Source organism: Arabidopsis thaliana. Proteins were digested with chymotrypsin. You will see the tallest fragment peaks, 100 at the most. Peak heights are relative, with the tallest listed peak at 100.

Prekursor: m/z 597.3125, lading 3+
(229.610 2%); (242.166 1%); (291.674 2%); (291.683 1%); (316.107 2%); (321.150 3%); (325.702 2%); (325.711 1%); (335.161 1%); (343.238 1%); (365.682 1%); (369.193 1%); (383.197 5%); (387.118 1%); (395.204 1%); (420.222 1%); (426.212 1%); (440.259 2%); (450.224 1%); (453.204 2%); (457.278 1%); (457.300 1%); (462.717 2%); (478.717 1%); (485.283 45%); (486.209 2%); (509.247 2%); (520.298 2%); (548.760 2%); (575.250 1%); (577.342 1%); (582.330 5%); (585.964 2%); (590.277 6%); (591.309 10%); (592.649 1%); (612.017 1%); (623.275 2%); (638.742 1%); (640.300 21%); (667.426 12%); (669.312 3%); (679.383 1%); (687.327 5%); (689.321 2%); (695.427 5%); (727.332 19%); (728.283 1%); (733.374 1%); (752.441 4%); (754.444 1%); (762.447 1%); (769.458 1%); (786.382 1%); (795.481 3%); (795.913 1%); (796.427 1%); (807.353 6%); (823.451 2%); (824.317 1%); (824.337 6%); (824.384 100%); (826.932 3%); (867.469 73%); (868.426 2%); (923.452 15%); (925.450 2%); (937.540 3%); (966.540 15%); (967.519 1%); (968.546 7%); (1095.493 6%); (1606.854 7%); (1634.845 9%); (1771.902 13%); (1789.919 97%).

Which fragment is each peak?
291.67 (b5²⁺), 316.11 (y2), 485.28 (b4), 582.33 (b5), 591.31 (prec-H2O³⁺), 623.28 (y5-NH3), 640.30 (y5), 667.43 (a6), 669.31 (int PSPRAC[Carbamidomethyl]), 695.43 (b6), 727.33 (y6), 752.44 (b7), 807.35 (y7-NH3), 824.38 (y7), 867.47 (b8), 923.45 (y8), 966.54 (b9), 1095.49 (y10), 1606.85 (a15), 1634.85 (b15), 1789.92 (prec)

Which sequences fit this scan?
TRLNPIGDVPSPRAC[Carbamidomethyl]H
Certainty: confident

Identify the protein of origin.
Serine/threonine-protein phosphatase BSU1 (BSU1, Q9LR78), residues 87 to 102 (shared; other genes: 2).

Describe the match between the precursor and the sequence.
The theoretical m/z is 597.3091, which gives an error of +5.8 ppm.

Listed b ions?
b4, b5, b6, b7, b8, b9 and b15.